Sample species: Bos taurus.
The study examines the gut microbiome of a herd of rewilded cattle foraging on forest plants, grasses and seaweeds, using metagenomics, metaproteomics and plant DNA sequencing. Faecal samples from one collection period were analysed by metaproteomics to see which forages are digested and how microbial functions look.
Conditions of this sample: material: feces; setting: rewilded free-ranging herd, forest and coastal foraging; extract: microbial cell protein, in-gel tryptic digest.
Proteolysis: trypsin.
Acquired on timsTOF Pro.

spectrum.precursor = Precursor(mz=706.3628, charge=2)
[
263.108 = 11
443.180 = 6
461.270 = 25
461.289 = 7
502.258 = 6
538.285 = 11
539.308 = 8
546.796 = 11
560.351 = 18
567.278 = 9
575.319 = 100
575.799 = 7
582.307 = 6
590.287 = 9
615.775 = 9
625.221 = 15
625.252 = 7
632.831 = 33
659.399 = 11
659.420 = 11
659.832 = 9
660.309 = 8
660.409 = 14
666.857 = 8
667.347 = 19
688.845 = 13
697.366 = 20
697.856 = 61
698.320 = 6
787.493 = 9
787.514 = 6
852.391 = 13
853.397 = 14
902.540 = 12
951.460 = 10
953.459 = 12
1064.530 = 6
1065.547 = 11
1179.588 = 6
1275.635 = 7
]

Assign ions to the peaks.
* 263.108 = b2
* 461.270 = y4
* 538.285 = y9-NH3++
* 546.796 = y9++
* 560.351 = y5
* 575.319 = y10++
* 625.221 = b5
* 632.831 = y11++
* 659.399 = y6
* 697.366 = precursor-H2O++
* 697.856 = precursor-NH3++
* 787.514 = y7
* 852.391 = b7
* 853.397 = b7 iso1
* 902.540 = y8
* 951.460 = b8
* 1064.530 = b9

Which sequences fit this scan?
1. FDGW[+3.9949]DKVVLNSK | 90%

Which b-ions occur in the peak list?
b2, b5, b7, b8 and b9.

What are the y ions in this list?
y4, y5, y6, y7, y8, y9, y10 and y11.

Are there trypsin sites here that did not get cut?
1; cleavage was missed after K6.

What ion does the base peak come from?
Ion y10++ is the peak at m/z 575.319: the last 10 residues (GWDKVVLNSK), charge 2+.